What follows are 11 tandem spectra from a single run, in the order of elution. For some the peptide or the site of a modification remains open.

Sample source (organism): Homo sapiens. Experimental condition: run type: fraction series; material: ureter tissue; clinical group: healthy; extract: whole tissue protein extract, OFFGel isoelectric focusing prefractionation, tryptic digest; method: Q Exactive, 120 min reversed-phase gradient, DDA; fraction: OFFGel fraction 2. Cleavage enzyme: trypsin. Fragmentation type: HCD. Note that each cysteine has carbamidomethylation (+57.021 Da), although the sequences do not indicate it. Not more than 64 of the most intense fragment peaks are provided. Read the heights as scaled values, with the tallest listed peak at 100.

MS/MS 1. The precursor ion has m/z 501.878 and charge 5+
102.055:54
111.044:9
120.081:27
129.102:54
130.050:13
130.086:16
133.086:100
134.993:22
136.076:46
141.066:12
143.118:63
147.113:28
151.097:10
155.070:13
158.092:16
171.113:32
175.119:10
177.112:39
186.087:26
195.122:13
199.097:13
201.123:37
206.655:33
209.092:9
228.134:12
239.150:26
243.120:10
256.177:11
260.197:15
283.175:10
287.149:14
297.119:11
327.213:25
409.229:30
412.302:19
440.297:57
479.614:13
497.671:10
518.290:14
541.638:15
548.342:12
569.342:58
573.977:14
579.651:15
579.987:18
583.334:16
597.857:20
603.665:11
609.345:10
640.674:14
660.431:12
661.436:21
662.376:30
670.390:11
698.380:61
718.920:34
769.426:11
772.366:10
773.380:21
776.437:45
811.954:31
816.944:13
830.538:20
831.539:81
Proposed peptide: VRALEEANADLEVKIRDWHLK - 99%
Assigned peaks: 102.06 imm(E), 120.08 b2-NH3^2, 129.10 y1-H2O, 130.09 y1-NH3, 147.11 y1, 239.15 b2-NH3, 256.18 b2, 260.20 y2, 327.21 b3, 412.30 a4, 440.30 b4, 479.61 y11^3, 541.64 y13^3, 569.34 b5, 579.65 y14^3, 579.99 y14^3 13C, 583.33 y4, 597.86 y9^2, 662.38 y10^2, 670.39 a6, 698.38 b6, 718.92 y11^2, 769.43 b7, 776.44 y12^2, 811.95 y13^2

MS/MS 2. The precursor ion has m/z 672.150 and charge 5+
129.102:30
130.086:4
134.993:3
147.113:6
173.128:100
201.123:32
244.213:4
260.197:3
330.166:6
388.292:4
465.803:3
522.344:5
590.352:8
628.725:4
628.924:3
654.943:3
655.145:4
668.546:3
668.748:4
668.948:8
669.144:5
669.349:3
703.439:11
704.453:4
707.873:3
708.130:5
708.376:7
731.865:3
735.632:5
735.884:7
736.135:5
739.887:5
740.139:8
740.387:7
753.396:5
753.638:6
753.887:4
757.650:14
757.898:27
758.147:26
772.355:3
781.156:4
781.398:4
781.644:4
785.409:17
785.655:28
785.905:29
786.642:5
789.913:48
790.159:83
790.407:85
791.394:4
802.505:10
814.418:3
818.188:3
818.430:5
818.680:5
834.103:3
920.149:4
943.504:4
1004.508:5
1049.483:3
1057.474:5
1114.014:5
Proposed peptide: SLEAQAEKYSQKEDRYEEEIKVLSDKLK - 90%
Assigned peaks: 129.10 y1-H2O, 130.09 y1-NH3, 147.11 y1, 173.13 a2, 201.12 b2, 260.20 y2, 330.17 b3, 388.29 y3, 465.80 y8^2, 522.34 y9^2, 590.35 y5, 668.55 parent-H2O^5, 668.75 parent-NH3^5, 668.95 parent-NH3^5 13C, 669.14 parent-NH3^5 13C2, 669.35 parent-NH3^5 13C3, 703.44 y6, 802.51 y7, 834.10 y20^3

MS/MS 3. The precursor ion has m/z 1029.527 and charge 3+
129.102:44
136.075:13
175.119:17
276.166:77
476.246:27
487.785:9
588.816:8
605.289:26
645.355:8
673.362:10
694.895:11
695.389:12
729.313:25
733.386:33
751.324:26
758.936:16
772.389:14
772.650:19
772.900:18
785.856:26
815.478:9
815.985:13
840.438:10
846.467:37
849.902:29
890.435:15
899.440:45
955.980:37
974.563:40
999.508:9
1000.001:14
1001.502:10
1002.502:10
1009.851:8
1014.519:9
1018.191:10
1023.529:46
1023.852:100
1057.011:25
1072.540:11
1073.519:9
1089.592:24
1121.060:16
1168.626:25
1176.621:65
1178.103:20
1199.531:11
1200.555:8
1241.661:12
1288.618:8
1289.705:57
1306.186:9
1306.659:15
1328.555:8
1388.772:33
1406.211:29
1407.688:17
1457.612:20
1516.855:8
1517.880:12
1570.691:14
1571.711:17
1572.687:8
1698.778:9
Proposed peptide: YSQKEDRYEEEIKVLSDKLKEAETR - 99%
Assigned peaks: 136.08 imm(Y), 175.12 y1, 276.17 y2, 476.25 y4, 487.79 y8^2, 588.82 y10^2, 605.29 y5, 645.36 y11^2, 694.90 y12^2, 729.31 b11^2, 733.39 y6, 751.32 b6, 758.94 y13^2, 785.86 b12^2, 815.48 y14^2, 815.99 y14^2 13C, 846.47 y7, 849.90 b13^2, 890.44 b14-H2O^2, 899.44 b14^2, 955.98 b15^2, 974.56 y8, 999.51 b16^2, 1000.00 b16^2 13C, 1023.53 parent-H2O^3, 1023.85 parent-NH3^3, 1057.01 b17^2, 1089.59 y9, 1121.06 b18^2, 1168.63 y19^2, 1176.62 y10, 1199.53 b9, 1241.66 b20^2, 1289.71 y11, 1306.19 b21^2, 1328.56 b10, 1388.77 y12, 1406.21 b23^2, 1457.61 b11, 1516.86 y13, 1570.69 b12, 1698.78 b13

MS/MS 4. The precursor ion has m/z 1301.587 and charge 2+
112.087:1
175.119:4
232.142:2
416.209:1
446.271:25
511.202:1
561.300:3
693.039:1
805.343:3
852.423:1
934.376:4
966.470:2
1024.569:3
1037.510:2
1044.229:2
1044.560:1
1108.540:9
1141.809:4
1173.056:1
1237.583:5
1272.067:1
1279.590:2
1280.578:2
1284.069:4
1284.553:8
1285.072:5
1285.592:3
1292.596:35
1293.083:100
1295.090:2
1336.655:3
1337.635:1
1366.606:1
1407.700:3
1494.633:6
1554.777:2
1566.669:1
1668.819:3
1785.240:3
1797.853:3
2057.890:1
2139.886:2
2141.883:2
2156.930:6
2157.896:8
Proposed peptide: QMREMEENFAVEAANYQDTIGR - 99%
Assigned peaks: 112.09 imm(R-NH3), 175.12 y1, 232.14 y2, 416.21 b3, 446.27 y4, 561.30 y5, 805.34 b6, 852.42 y7, 934.38 b7, 966.47 y8, 1037.51 y9, 1108.54 y10, 1237.58 y11, 1292.60 parent-H2O^2, 1293.08 parent-NH3^2, 1336.66 y12, 1407.70 y13, 1494.63 b12, 1554.78 y14, 1668.82 y15, 1797.85 y16, 2057.89 y18, 2139.89 b18-NH3, 2156.93 b18

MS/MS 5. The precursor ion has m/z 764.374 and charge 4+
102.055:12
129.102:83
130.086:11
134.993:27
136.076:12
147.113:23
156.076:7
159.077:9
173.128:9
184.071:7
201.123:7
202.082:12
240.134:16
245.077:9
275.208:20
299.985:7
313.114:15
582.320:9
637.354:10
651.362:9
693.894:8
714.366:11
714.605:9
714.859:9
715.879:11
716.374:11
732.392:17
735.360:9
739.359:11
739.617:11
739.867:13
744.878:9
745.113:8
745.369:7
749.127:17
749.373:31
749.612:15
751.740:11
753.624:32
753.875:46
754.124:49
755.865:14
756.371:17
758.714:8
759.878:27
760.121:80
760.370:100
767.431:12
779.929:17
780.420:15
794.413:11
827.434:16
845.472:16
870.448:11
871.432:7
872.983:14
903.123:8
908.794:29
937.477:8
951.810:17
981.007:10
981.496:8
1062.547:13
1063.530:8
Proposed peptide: (carb)-GTEDEVEKYSESVKEAQEKLEQAEKK - 99%
Assigned peaks: 102.06 imm(E), 129.10 y1-H2O, 130.09 y1-NH3, 136.08 imm(Y), 147.11 y1, 184.07 b2-H2O, 202.08 b2, 275.21 y2, 313.11 b3-H2O, 582.32 y15^3, 651.36 y11^2, 715.88 y12^2, 732.39 y6, 759.88 parent-H2O^4, 760.12 parent-NH3^4, 760.37 parent-NH3^4 13C, 779.93 y13^2, 794.41 y20^3, 827.43 y21^3, 845.47 y7, 870.45 y22^3, 872.98 y15^2, 908.79 y23^3, 951.81 y24^3, 981.01 y17^2, 1062.55 y18^2

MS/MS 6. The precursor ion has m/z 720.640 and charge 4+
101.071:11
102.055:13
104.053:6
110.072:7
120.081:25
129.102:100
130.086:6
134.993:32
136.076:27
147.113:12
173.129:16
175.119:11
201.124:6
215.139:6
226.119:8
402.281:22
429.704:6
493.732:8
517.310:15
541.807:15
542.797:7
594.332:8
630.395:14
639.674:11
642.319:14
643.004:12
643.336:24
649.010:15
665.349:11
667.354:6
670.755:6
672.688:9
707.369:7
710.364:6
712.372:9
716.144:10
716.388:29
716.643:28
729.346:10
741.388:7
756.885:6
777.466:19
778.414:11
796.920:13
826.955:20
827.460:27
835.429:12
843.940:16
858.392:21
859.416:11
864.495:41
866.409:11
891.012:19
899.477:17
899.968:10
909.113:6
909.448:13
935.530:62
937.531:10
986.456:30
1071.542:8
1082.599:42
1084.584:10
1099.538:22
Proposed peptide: VRQEESEQIKTLNNKFASFIDKVR - 99%
Assigned peaks: 101.07 imm(Q), 102.06 imm(E), 120.08 b2-NH3^2, 175.12 y1, 215.14 internal-TL, 402.28 y3, 429.70 b7^2, 493.73 b8^2, 517.31 y4, 541.81 y9^2, 594.33 y15^3, 630.40 y5, 642.32 b5, 649.01 b16^3, 672.69 b17^3, 712.37 b12-H2O^2, 716.14 parent-H2O^4, 716.39 parent-NH3^4, 716.64 parent-NH3^4 13C, 729.35 b6, 777.47 y6, 778.41 b13^2, 826.96 y14^2, 827.46 y14^2 13C, 835.43 b14^2, 858.39 b7, 864.50 y7, 891.01 y15^2, 899.48 b15^2, 935.53 y8, 986.46 b8, 1071.54 a9, 1082.60 y9, 1099.54 b9

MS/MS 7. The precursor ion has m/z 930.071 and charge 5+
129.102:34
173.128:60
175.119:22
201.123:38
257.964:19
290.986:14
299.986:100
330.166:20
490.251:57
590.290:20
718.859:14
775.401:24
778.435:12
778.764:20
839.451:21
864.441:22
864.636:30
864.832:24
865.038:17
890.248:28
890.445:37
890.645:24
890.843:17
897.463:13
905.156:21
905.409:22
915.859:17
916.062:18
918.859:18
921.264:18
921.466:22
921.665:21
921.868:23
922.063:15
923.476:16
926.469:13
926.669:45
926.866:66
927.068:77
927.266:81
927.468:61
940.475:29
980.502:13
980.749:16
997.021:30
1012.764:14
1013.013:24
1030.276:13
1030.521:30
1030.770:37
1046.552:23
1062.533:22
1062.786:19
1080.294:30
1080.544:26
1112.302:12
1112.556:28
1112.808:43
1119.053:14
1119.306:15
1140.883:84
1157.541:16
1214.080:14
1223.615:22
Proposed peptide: SLEAQAEKYSQKEDRYEEEIKVLSDKLKEAETRAEFAER - 90%
Assigned peaks: 173.13 a2, 175.12 y1, 201.12 b2, 330.17 b3, 490.25 y8^2, 590.29 y10^2, 718.86 y12^2, 775.40 y13^2, 778.44 y20^3, 778.76 y20^3 13C, 839.45 y14^2, 926.47 parent-H2O^5, 926.67 parent-NH3^5, 926.87 parent-NH3^5 13C, 927.07 parent-NH3^5 13C2, 927.27 parent-NH3^5 13C3, 940.48 y16^2, 997.02 y17^2, 1046.55 y18^2

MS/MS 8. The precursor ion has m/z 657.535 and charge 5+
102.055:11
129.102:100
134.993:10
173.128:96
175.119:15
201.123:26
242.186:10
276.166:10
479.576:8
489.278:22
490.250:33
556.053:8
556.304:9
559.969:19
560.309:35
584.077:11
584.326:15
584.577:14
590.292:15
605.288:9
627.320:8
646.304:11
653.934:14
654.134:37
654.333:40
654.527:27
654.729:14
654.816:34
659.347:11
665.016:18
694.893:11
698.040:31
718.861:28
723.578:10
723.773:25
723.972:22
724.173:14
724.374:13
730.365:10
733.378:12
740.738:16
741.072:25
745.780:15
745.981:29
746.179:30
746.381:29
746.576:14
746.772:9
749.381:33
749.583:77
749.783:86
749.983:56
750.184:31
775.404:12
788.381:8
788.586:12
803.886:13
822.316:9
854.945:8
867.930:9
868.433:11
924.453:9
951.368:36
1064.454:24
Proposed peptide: EDRYEEEIKVLSDKLKEAETRAEFAER - 99%
Assigned peaks: 102.06 a1, 175.12 y1, 479.58 y12^3, 490.25 y8^2, 559.97 y14^3, 590.29 y10^2, 627.32 y16^3, 646.30 b10^2, 653.93 parent-H2O^5, 654.13 parent-NH3^5, 654.33 parent-NH3^5 13C, 654.82 y11^2, 659.35 b16^3, 665.02 y17^3, 698.04 y18^3, 718.86 y12^2, 740.74 y19^3, 741.07 y19^3 13C, 775.40 y13^2, 803.89 b13^2, 867.93 b14^2, 868.43 b14^2 13C, 951.37 b7, 1064.45 b8

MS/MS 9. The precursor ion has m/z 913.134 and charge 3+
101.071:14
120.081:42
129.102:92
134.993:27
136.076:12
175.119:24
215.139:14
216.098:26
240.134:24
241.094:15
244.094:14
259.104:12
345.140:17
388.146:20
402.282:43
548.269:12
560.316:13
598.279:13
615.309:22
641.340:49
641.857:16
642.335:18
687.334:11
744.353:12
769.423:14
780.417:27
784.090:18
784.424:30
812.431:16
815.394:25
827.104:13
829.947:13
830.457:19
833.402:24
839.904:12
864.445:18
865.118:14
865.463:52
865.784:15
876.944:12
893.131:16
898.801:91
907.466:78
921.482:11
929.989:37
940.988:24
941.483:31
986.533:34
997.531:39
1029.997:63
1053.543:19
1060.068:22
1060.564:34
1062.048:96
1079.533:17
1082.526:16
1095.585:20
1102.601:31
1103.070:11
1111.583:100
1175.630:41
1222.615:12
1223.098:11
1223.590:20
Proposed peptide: (carb)-TNEKVELQELNDRFANYIDKVR - 90%
Assigned peaks: 101.07 imm(Q), 120.08 imm(F), 136.08 imm(Y), 175.12 y1, 241.09 b2-H2O, 259.10 b2, 388.15 b3, 402.28 y3, 598.28 b5-NH3, 615.31 b5, 744.35 b6, 784.09 y19^3, 784.42 y19^3 13C, 812.43 y13^2, 827.10 y20^3, 865.12 y21^3, 907.47 parent-NH3^3, 940.99 y15^2, 941.48 y15^2 13C, 997.53 y16^2, 1053.54 y17-NH3^2, 1062.05 y17^2, 1103.07 y18-NH3^2, 1111.58 y18^2, 1175.63 y19^2

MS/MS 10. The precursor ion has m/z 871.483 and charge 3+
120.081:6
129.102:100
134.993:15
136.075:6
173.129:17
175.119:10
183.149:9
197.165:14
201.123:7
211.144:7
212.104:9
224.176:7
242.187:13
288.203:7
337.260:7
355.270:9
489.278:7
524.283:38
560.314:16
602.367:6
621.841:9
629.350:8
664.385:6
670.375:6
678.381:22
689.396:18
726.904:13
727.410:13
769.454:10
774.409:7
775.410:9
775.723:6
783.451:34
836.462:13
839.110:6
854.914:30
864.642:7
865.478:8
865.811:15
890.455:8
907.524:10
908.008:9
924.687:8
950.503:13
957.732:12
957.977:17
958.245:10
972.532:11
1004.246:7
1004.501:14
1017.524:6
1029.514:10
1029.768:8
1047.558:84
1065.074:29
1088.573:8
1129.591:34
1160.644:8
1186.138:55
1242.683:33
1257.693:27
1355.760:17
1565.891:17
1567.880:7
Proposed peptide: KLLEGEESRISLPLPNFSSLNLR - 99%
Assigned peaks: 120.08 imm(F), 173.13 internal-IS-CO, 175.12 y1, 183.15 internal-LP-CO, 201.12 internal-IS, 211.14 internal-LP, 212.10 internal-PN, 224.18 b2-H2O, 242.19 b2, 288.20 y2, 337.26 b3-H2O, 355.27 b3, 524.28 y9^2, 602.37 y5, 621.84 b11^2, 629.35 y11^2, 670.38 b6, 678.38 b12^2, 689.40 y6, 726.90 b13^2, 727.41 b13^2 13C, 783.45 b14^2, 836.46 y7, 865.48 parent-H2O^3, 865.81 parent-NH3^3, 907.52 y16^2, 950.50 y8, 1047.56 y9, 1065.07 y19^2, 1129.59 y20^2, 1160.64 y10, 1186.14 y21^2, 1242.68 b11, 1257.69 y11, 1355.76 b12, 1565.89 b14

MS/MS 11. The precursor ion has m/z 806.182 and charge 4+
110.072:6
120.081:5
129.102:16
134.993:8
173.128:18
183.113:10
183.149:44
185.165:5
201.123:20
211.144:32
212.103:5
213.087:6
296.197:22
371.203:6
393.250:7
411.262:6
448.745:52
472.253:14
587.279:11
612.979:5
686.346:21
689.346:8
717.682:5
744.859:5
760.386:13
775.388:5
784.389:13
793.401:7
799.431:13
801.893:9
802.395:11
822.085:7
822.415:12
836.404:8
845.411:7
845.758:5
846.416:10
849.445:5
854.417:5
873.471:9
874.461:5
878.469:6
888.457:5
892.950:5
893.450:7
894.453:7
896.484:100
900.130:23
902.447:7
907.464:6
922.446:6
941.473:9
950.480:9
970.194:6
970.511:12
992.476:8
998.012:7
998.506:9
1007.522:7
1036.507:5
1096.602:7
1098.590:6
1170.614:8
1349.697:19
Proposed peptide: ISLPLPNFSSLNLRETN(deam)LDSLPLVDTHSK - 45%; ISLPLPNFSSLN(deam)LRETNLDSLPLVDTHSK - 30%; ISLPLPN(deam)FSSLNLRETNLDSLPLVDTHSK - 10%
Assigned peaks for the leading candidate: 110.07 imm(H), 120.08 imm(F), 129.10 y1-H2O, 173.13 a2, 183.11 b2-H2O, 183.15 internal-LP-CO, 201.12 b2, 211.14 internal-LP, 212.10 internal-PN, 296.20 b3-H2O, 371.20 y3, 393.25 b4-H2O, 411.26 b4, 448.75 y8^2, 472.25 y4, 587.28 y5, 686.35 y6, 799.43 y7, 878.47 y8-H2O, 896.48 y8, 900.13 y24^3, 1096.60 y10, 1170.61 y21^2, 1349.70 y24^2